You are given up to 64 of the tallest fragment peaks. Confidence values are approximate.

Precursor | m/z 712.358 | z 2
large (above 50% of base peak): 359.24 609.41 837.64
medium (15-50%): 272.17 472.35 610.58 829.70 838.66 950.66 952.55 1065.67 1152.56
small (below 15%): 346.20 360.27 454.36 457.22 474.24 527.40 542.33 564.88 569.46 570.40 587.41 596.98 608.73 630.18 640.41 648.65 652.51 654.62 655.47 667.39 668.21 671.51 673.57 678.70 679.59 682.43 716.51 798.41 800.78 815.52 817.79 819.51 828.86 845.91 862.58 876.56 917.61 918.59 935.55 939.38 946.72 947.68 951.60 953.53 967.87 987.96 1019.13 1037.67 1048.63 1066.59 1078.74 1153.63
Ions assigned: [(272.17, "y2+"), (359.24, "y3+"), (472.35, "y4+"), (609.41, "y5+"), (837.64, "y7+"), (950.66, "y8+"), (1078.74, "y9+"), (596.98, "y10++"), (346.20, "b3+"), (474.24, "b4+"), (587.41, "b5+"), (716.51, "b6+"), (815.52, "b7+"), (952.55, "b8+"), (1065.67, "b9+"), (1152.56, "b10+"), (454.36, "y4-H2O+"), (819.51, "y7-H2O+"), (457.22, "b4-NH3+"), (798.41, "b7-NH3+"), (935.55, "b8-NH3+"), (1048.63, "b9-NH3+"), (360.27, "y3+ isotope"), (610.58, "y5+ isotope"), (838.66, "y7+ isotope"), (951.60, "y8+ isotope"), (953.53, "b8+ isotope"), (1066.59, "b9+ isotope"), (1153.63, "b10+ isotope")]
Putative IDs:
1. C(+71.04)GNQLEVHLSPR [0.70]
2. something unlisted [0.30]

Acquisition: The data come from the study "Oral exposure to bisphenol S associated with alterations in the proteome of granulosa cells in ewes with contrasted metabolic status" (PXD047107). This sample is of Ovis aries origin. Conditions of this sample: strain: Ile-de-France; material: granulosa cells from preovulatory follicles; fraction: gel band 1. Proteolysis: trypsin. Spectra from LTQ Orbitrap Velos. Fragment tolerance: 0.5 m/z.